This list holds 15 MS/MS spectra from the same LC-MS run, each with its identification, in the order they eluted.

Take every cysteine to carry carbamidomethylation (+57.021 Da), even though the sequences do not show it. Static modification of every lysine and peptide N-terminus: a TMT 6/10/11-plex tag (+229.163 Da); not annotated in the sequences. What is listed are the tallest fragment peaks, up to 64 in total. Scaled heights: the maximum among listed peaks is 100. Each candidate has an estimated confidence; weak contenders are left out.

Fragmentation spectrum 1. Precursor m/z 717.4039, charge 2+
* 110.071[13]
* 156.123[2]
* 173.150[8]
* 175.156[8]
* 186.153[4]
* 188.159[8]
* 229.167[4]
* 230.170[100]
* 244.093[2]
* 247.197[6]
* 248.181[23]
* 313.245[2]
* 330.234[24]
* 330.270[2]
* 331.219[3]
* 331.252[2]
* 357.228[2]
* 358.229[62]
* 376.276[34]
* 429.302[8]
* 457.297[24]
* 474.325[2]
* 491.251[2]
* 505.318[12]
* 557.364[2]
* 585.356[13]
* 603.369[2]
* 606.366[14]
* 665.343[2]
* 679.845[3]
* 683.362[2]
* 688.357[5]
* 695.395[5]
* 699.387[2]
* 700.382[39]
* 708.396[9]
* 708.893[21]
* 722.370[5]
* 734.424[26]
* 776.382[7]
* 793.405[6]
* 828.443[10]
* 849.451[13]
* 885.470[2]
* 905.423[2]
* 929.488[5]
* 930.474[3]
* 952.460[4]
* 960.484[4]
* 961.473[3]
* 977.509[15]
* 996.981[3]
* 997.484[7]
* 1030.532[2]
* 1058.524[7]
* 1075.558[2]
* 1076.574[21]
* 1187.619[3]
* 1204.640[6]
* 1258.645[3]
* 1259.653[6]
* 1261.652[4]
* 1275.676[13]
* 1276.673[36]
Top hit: QVQDQTEK (confidence 0.99)
Assignments:
whole tag	230.17
int QD	244.09
a1	330.23
b1	358.23
y1	376.28
a2	429.30
b2	457.30
y2	505.32
a3	557.36
b3	585.36
y3	606.37
b4-17	683.36
b4	700.38
precursor-18^2	708.40
precursor-17^2	708.89
y4	734.42
b5	828.44
y5	849.45
b6	929.49
y6-17	960.48
y6	977.51
a7	1030.53
b7	1058.52
y7	1076.57

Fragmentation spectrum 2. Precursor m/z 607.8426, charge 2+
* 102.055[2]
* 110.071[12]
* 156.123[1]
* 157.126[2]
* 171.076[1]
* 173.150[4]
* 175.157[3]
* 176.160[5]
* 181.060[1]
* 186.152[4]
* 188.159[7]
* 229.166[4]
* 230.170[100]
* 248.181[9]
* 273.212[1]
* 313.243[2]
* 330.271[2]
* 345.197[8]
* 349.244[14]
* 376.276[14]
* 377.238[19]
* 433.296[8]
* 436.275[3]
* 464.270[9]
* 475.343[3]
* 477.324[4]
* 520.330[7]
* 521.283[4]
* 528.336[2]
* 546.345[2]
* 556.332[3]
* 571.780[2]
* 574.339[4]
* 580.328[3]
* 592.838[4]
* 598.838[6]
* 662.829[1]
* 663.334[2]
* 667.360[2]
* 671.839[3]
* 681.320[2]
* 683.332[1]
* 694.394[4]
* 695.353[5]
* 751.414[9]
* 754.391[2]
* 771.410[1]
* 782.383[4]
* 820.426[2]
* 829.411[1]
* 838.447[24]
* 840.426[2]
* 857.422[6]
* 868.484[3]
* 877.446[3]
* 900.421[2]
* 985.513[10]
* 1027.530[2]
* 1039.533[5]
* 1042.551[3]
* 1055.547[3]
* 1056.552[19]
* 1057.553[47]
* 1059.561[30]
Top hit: FSGSSSGK (confidence 0.99)
Assignments:
whole tag	230.17
a1	349.24
y1	376.28
b1	377.24
y2	433.30
a2	436.28
b2	464.27
y3	520.33
precursor-18^2	598.84
a5	667.36
y5	694.39
b5	695.35
y6	751.41
a6	754.39
b6	782.38
y7-18	820.43
y7	838.45

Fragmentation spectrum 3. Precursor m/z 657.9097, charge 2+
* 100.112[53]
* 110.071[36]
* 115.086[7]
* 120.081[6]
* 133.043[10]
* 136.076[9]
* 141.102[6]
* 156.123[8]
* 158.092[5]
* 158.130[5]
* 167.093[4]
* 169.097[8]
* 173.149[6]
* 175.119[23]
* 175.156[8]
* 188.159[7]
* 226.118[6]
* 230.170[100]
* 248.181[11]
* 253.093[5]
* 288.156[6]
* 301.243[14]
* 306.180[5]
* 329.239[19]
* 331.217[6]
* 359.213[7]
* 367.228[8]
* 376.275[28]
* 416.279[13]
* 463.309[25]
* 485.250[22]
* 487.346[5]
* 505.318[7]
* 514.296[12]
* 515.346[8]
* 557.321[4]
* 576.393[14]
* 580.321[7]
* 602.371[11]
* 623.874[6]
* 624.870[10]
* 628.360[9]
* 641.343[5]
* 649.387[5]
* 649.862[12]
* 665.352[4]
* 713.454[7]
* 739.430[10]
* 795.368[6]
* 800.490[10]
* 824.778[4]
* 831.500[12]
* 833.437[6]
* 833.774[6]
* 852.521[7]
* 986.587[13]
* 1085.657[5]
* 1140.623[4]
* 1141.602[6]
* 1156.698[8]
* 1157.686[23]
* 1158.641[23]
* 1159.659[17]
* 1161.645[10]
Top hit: VSVSHISK (confidence 0.99)
Assignments:
immonium H	110.07
whole tag	230.17
a1	301.24
b1	329.24
y1	376.28
y2	463.31
a3	487.35
b3	515.35
y3	576.39
b4	602.37
y4	713.45
b5	739.43
y5	800.49
b6	852.52
y7	986.59

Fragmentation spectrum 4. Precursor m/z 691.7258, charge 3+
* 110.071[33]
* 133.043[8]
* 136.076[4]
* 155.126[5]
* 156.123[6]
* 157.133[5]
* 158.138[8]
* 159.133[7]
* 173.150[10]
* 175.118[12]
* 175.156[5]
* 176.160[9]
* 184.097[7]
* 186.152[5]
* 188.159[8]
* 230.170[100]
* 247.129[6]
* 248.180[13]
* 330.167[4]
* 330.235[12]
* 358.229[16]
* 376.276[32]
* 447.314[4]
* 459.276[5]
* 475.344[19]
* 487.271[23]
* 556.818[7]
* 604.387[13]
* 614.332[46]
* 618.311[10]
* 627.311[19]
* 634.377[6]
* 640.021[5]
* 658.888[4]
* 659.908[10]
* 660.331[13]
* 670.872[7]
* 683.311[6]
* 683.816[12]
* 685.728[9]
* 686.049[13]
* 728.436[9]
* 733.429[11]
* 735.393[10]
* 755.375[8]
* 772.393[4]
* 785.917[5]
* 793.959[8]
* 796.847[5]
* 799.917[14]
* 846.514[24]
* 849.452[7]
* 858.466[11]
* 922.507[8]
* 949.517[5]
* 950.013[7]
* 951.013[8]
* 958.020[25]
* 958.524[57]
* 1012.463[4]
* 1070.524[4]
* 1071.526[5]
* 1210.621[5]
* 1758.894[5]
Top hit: QEMHKDLEEVK (confidence 0.99)
Assignments:
immonium H	110.07
whole tag	230.17
a1	330.24
b1	358.23
y1	376.28
a2	459.28
y2	475.34
b2	487.27
b5^2	556.82
y3	604.39
b6^2	614.33
b3	618.31
y7^2	659.91
b7^2	670.87
precursor-18^3	685.73
precursor-17^3	686.05
y8^2	728.44
y4	733.43
b8^2	735.39
b4	755.38
y9^2	793.96
b9^2	799.92
y5	846.51
b10^2	849.45
y10^2	858.47
b6-17	1210.62

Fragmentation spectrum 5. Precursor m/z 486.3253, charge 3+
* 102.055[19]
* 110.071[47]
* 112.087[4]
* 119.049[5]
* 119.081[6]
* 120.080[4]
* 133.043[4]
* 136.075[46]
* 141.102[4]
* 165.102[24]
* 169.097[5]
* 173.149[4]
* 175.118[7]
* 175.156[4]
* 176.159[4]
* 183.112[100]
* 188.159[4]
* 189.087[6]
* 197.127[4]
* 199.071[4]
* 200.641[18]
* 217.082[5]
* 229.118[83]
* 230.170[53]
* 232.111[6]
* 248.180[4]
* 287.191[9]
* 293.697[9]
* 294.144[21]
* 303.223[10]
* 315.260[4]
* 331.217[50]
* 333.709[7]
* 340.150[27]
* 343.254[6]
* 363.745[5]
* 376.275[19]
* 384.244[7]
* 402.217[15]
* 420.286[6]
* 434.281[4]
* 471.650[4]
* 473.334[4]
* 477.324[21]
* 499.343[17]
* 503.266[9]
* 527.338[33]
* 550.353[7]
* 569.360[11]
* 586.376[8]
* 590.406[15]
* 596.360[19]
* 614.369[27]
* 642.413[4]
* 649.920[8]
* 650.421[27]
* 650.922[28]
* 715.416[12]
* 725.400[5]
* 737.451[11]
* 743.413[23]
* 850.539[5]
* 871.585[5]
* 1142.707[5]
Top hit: LSRPAIITK (confidence 0.90)
Assignments:
immonium R-17	112.09
whole tag	230.17
y3-17^2	287.19
b3^2	293.70
a1	315.26
b4-17^2	333.71
b1	343.25
y1	376.28
b6^2	434.28
y2	477.32
b3-17	569.36
y3	590.41
b5-17	737.45
b6-17	850.54
y6	871.59

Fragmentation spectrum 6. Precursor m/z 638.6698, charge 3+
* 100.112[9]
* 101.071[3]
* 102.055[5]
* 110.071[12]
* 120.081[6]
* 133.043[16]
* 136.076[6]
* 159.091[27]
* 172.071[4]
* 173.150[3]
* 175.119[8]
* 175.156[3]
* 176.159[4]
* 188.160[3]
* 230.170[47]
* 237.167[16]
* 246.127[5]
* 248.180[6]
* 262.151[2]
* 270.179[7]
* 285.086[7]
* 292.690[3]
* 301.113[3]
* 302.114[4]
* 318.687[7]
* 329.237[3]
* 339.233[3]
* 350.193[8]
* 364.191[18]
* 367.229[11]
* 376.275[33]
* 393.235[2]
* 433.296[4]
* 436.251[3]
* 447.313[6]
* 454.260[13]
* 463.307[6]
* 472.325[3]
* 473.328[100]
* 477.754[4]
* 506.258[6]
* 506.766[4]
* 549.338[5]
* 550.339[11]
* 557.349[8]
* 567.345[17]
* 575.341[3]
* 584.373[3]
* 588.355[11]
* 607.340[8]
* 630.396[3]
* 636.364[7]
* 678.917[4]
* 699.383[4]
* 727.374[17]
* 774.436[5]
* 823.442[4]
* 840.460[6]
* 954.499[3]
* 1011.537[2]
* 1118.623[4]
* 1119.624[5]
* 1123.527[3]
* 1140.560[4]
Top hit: HSICINGEWDPK (confidence 0.99)
Assignments:
immonium E	102.06
immonium H	110.07
immonium C(cam)	133.04
immonium W	159.09
int NG	172.07
whole tag	230.17
y2^2	237.17
int NGE	301.11
int WD	302.11
a1	339.23
b4^2	364.19
b1	367.23
y1	376.28
b2-18	436.25
b2	454.26
y2	473.33
b6^2	477.75
b3-18	549.34
b3	567.35
y3	588.36
a4	699.38
b4	727.37
y4	774.44
b5	840.46
b6	954.50
b8	1140.56

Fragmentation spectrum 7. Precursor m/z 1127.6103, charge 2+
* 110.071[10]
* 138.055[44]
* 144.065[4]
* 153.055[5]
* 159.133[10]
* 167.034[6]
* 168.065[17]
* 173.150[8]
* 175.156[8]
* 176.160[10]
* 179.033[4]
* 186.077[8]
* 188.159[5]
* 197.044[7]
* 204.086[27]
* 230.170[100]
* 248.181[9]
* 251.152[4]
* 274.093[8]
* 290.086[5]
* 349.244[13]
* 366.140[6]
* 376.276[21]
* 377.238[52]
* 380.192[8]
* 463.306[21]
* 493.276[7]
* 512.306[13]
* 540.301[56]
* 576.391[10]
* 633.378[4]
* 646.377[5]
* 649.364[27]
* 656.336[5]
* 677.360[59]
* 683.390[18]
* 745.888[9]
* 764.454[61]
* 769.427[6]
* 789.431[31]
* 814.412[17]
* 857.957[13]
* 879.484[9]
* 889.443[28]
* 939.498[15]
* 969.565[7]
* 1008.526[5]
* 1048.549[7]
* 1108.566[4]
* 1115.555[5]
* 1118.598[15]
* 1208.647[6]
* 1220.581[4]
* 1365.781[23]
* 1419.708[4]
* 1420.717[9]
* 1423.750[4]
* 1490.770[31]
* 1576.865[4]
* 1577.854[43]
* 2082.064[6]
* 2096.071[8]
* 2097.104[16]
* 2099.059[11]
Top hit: FYHPDKEDGMLSK (confidence 0.99)
Assignments:
immonium H	110.07
whole tag	230.17
a1	349.24
y1	376.28
b1	377.24
y2	463.31
a2	512.31
b2	540.30
y3	576.39
a3	649.36
b3	677.36
y8^2	683.39
b8^2	745.89
y5	764.45
y10^2	789.43
int PDKED	814.41
y11^2	857.96
y6	879.48
b5	889.44
y12^2	939.50
y7	1008.53
precursor-18^2	1118.60
y8	1365.78
b8	1490.77
y10	1577.85

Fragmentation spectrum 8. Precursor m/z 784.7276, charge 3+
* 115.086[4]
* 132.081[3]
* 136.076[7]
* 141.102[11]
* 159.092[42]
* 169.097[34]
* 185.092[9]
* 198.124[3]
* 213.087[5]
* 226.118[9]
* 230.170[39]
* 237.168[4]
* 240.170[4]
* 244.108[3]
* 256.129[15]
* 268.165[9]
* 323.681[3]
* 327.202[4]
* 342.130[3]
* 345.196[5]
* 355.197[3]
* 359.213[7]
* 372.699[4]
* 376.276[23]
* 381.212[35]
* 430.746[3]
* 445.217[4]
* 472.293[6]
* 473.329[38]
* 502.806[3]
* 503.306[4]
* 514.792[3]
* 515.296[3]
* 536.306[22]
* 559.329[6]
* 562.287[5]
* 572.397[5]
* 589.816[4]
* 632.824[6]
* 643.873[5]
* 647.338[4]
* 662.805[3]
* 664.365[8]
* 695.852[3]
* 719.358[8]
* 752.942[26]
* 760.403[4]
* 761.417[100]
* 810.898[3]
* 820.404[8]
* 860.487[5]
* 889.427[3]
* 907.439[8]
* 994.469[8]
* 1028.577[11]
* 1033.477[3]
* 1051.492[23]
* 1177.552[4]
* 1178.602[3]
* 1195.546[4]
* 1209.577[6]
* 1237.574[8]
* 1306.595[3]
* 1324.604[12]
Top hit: ELSCTSSGWSPAVPQCK (confidence 0.99)
Assignments:
int PA-28	141.10
immonium W	159.09
int PA	169.10
int SP	185.09
int PQ-28	198.12
int PQ	226.12
whole tag	230.17
int GW	244.11
int SPA	256.13
int PAV	268.17
int SPAV	355.20
b1	359.21
y4-17^2	372.70
y1	376.28
y4^2	381.21
y5^2	430.75
b2	472.29
y7^2	514.79
y7^2 iso1	515.30
y2	536.31
b3	559.33
y3-17	647.34
y3	664.37
b4	719.36
y4	761.42
b5	820.40
y5	860.49
b6-18	889.43
b6	907.44
b7	994.47
y7	1028.58
b8-18	1033.48
b8	1051.49
a9	1209.58
b9	1237.57
b10-18	1306.60
b10	1324.60

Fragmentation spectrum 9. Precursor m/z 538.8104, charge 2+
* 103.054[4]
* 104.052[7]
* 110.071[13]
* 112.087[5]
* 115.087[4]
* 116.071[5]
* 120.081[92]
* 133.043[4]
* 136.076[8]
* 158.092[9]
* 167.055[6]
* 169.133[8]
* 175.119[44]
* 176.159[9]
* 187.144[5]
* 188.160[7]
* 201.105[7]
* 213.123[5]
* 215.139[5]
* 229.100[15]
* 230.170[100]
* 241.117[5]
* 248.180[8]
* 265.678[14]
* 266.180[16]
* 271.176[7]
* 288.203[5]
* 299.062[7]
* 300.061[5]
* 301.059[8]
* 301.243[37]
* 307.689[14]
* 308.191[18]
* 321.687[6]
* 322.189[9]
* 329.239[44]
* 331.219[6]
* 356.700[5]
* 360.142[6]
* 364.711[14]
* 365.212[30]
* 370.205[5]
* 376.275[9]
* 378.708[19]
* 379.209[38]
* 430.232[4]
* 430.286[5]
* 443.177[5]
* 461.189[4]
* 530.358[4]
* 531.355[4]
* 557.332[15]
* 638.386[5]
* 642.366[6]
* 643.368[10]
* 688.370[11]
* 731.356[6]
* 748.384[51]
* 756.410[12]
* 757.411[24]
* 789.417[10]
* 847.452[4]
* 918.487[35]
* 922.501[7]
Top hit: VPMMTLR (confidence 0.98)
Assignments:
immonium M	104.05
immonium R-17	112.09
y1-17	158.09
y1	175.12
whole tag	230.17
y2-17	271.18
y2	288.20
a1	301.24
b1	329.24
int PMM	360.14
int PMMT	461.19
b3	557.33
b4	688.37
y6-17	731.36
y6	748.38
b5	789.42

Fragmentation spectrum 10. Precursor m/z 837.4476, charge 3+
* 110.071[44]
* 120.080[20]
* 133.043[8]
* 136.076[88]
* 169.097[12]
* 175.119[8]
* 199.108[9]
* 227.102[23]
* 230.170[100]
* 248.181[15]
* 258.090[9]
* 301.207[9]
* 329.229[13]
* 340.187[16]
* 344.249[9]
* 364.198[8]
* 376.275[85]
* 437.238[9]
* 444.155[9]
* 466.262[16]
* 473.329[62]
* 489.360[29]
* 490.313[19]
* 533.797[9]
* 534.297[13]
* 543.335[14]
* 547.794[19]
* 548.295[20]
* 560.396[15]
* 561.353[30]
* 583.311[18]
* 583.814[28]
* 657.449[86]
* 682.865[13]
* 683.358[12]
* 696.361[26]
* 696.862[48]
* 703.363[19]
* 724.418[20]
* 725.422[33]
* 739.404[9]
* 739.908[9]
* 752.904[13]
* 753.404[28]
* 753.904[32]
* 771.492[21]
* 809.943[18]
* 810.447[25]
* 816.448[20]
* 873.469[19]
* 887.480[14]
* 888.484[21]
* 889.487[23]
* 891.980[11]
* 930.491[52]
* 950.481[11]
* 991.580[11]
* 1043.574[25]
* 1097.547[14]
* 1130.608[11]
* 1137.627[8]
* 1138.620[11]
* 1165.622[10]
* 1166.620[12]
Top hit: ALECLGGISSGGSTGYNPALK (confidence 0.99)
Assignments:
immonium C(cam)	133.04
immonium Y	136.08
whole tag	230.17
b1	301.21
y4^2	329.23
y1	376.28
y2	489.36
b3	543.34
y3	560.40
y4	657.45
b4	703.36
y5	771.49
b5	816.45
b6	873.47
b7	930.49
y7	991.58
b8	1043.57
b9	1130.61

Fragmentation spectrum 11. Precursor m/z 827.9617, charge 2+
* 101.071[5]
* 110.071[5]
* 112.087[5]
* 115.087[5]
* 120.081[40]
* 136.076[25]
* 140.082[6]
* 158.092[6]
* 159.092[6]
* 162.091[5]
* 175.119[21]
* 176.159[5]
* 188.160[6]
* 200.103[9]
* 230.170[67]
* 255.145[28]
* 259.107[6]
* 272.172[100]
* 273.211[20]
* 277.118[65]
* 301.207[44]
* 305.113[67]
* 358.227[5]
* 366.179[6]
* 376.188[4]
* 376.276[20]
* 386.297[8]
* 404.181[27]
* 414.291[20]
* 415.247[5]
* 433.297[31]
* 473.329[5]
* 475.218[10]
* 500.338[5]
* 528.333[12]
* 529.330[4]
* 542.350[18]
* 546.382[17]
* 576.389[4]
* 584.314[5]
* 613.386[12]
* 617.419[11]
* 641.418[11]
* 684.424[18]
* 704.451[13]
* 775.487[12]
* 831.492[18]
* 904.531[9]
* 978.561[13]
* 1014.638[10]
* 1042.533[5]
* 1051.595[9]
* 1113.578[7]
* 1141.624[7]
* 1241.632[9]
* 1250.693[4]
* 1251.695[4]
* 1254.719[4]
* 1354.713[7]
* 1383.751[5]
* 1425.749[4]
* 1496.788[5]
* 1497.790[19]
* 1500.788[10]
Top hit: AIQAAFFYLEPR (confidence 0.99)
Assignments:
immonium Q	101.07
immonium R-17	112.09
immonium F	120.08
immonium Y	136.08
y1-17	158.09
y1	175.12
int QA	200.10
whole tag	230.17
y2-17	255.15
y2	272.17
a1	273.21
b1	301.21
int AFF	366.18
a2	386.30
b2	414.29
b3	542.35
b4	613.39
b5	684.42
b6	831.49
b7	978.56
y8	1042.53
y9	1113.58
b8	1141.62
y10	1241.63
b9	1254.72
y11	1354.71
b10	1383.75
Probable second peptide in the scan: QGLLPVLESLK, charge 2, m/z 828.03; its peaks: y1 376.28, b2 415.25, b3 528.33, y3 576.39, b4 641.42, y7 1014.64

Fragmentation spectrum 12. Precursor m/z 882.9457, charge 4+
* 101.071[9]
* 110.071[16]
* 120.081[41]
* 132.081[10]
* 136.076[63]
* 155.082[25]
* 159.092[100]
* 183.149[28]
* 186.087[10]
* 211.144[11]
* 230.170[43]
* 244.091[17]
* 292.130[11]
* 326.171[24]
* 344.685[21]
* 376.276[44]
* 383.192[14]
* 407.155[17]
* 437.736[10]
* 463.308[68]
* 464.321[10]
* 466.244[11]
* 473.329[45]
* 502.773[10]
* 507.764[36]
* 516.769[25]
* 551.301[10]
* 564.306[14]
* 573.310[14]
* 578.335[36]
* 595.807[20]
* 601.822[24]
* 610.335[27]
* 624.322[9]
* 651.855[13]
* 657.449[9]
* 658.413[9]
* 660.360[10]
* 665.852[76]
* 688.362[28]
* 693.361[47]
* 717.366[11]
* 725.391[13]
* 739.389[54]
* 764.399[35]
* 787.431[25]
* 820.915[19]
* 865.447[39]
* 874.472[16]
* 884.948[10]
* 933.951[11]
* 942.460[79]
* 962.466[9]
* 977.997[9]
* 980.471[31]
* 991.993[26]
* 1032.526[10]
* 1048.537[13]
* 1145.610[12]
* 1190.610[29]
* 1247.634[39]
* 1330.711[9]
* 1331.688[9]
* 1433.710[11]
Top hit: FSSHVSGTLGQFYQDVLWGPLDTADDSK (confidence 0.99)
Assignments:
immonium Q	101.07
immonium H	110.07
immonium F	120.08
immonium Y	136.08
int GP	155.08
immonium W	159.09
int PL-28	183.15
int GQ	186.09
int PL	211.14
whole tag	230.17
int QD	244.09
int YQ	292.13
int PLD	326.17
b4^2	344.69
y1	376.28
int GPLD	383.19
int YQD	407.16
b6^2	437.74
y2	463.31
b7^2	466.24
b8-18^2	507.76
b8^2	516.77
b3	551.30
b9-18^2	564.31
b9^2	573.31
y3	578.34
y9^2	595.81
b10^2	601.82
y10^2	624.32
b11^2	665.85
b4	688.36
y4	693.36
y11^2	717.37
b12^2	739.39
y5	764.40
b5	787.43
b13^2	820.92
y6	865.45
b6	874.47
b14^2	884.95
b15-17^2	933.95
b15^2	942.46
y7-18	962.47
y7	980.47
b16^2	991.99
b8	1032.53
b17^2	1048.54
b9	1145.61
y9	1190.61
y10	1247.63
b11	1330.71
y11	1433.71

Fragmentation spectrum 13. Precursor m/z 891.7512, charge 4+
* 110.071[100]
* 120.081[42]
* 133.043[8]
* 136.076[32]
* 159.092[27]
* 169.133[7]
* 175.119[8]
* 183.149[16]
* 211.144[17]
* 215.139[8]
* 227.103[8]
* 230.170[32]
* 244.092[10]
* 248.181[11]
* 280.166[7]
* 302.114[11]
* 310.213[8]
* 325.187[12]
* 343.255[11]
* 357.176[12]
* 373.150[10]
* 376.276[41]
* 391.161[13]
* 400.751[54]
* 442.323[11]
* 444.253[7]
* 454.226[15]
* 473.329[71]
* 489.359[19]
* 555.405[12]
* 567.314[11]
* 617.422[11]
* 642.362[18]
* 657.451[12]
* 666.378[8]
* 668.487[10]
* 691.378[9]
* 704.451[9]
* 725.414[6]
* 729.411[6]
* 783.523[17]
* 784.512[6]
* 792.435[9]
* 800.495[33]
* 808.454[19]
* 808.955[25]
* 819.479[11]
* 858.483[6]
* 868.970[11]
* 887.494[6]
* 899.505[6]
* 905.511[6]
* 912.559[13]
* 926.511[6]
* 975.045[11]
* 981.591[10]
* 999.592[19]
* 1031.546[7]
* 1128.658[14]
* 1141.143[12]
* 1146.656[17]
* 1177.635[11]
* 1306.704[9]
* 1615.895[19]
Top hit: IVLLDESFHPLNELVPLVYVEDPKGNR (confidence 0.99)
Assignments:
immonium H	110.07
immonium F	120.08
immonium Y	136.08
y1	175.12
int PL-28	183.15
int PL	211.14
whole tag	230.17
int NE	244.09
int LVP	310.21
int PLN	325.19
b1	343.26
int LNE	357.18
y5^2	400.75
b2	442.32
int PLNE	454.23
b3	555.41
int PLNEL	567.31
b9^2	642.36
int PLNELV	666.38
b4	668.49
b5	783.52
y5	800.50
y12^2	808.45
y12^2 iso1	808.96
b13^2	868.97
precursor-17^4	887.49
y14-18^2	905.51
b6	912.56
b15^2	975.05
b7-18	981.59
b7	999.59
b8-18	1128.66
y18^2	1141.14
b8	1146.66
y9	1306.70
y12	1615.90

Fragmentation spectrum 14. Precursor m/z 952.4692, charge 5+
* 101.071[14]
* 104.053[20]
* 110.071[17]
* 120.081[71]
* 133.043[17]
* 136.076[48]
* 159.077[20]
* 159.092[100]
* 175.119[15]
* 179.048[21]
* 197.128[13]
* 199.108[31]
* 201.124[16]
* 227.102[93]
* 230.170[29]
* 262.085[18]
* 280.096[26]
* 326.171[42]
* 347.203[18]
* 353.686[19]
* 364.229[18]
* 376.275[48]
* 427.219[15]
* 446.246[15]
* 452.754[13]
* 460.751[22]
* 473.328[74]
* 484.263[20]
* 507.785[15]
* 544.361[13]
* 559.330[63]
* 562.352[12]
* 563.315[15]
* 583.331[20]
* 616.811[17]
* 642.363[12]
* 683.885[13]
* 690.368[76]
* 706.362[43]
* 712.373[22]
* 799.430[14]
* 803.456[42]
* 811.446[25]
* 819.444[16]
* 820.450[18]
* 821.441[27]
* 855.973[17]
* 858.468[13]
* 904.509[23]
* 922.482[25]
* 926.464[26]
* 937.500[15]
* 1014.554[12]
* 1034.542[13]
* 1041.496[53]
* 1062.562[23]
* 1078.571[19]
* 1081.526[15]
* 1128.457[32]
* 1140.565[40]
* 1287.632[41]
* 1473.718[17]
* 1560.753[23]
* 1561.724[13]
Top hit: DTLM(+15.99)ITGTPEVTCVVVNVGHDNPEVQFSWFVDDVEVHTAR (confidence 0.85)
Assignments:
immonium Q	101.07
immonium M	104.05
immonium H	110.07
immonium F	120.08
immonium C(cam)	133.04
immonium W	159.09
y1	175.12
whole tag	230.17
int PEV	326.17
y3	347.20
int TPEV	427.22
b2	446.25
y4	484.26
b3	559.33
y5	583.33
b4-64	642.36
b4	706.36
y6	712.37
y7	811.45
b5	819.44
y8	926.46
y9	1041.50
b8	1078.57
y10	1140.57
y11	1287.63
y12	1473.72
y13	1560.75

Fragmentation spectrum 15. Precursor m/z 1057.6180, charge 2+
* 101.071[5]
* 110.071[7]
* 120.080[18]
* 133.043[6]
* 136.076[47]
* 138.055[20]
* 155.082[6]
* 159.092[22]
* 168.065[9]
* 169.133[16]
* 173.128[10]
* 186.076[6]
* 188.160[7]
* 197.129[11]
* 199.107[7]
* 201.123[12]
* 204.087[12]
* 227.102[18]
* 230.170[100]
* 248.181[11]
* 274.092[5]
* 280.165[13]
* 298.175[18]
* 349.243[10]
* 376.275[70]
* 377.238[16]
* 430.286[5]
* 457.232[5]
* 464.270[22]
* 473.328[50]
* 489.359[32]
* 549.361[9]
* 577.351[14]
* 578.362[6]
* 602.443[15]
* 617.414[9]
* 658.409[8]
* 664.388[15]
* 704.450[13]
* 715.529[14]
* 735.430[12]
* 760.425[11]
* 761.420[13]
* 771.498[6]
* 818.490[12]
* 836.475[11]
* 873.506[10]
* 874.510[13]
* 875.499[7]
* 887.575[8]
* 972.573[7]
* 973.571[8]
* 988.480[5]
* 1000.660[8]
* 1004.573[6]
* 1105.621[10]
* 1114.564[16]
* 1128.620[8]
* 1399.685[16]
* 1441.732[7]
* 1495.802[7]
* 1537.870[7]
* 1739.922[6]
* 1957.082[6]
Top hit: FSISATYDLGDILLK (confidence 0.90)
Assignments:
immonium F	120.08
immonium Y	136.08
int SI-28	173.13
int SI	201.12
whole tag	230.17
a1	349.24
y1	376.28
b1	377.24
b2	464.27
y2	489.36
a3	549.36
b3	577.35
y3	602.44
b4	664.39
y4	715.53
b5	735.43
y12-18^2	760.43
b6	836.48
y6	887.58
y7	1000.66
b8	1114.56
b11	1399.69
y12	1537.87

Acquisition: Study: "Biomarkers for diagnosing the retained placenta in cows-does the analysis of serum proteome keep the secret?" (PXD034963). The sample derives from Bos taurus. The study asked whether the serum proteome of dairy cows reveals biomarkers of retained placenta. Serum collected 12-24 h after calving from 9 cows with retained placenta and 6 with physiologic puerperium was compared by TMT-labelled LC-MS/MS, with each run holding five samples plus a pooled internal standard. The sample: material: serum; time: 12-24 h after calving; mixed groups: retained placenta and physiologic puerperium samples plus pooled internal standard. The enzyme used for digestion was trypsin. The instrument was Q Exactive.